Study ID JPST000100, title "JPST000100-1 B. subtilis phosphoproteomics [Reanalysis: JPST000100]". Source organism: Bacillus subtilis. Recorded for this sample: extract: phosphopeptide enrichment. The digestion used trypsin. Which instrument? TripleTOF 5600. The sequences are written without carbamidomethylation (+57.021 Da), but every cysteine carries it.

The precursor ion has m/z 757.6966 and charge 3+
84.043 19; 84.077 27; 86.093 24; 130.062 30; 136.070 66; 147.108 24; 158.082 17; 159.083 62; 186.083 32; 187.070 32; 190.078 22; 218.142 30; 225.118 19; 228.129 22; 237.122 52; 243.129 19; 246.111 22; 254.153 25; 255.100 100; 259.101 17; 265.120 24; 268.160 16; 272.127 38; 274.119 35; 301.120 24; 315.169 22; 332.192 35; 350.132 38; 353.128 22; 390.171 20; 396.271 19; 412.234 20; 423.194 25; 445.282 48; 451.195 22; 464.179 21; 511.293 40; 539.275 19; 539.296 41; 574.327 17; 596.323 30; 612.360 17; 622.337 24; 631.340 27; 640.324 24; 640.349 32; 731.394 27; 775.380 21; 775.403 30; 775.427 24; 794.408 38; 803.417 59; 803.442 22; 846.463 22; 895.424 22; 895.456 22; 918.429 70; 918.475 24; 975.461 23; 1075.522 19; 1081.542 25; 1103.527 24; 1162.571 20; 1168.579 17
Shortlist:
1. DRPAVTYN[+0.9840]GQSWTYGELNAK [0.99]
Modified residues: deamidation on N8 | Elemental formula: C100H147N27O34 | Calculated mass: 2270.0604 Da | Mass error: +3.3 ppm | Matched intensity: 32% | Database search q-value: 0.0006
Fragment assignments: 332.19 = y3; 445.28 = y4; 574.33 = y5; 631.34 = y6; 794.41 = y7; 895.46 = y8; 1081.54 = y9; 1168.58 = y10; 539.30 = b5; 640.35 = b6; 803.42 = b7; 918.43 = b8; 975.46 = b9; 1103.53 = b10; 315.17 = y3-NH3; 423.19 = b4-NH3; 622.34 = b6-H2O; 1075.52 = a10; 464.18 = int(YN[+0.9840]GQ)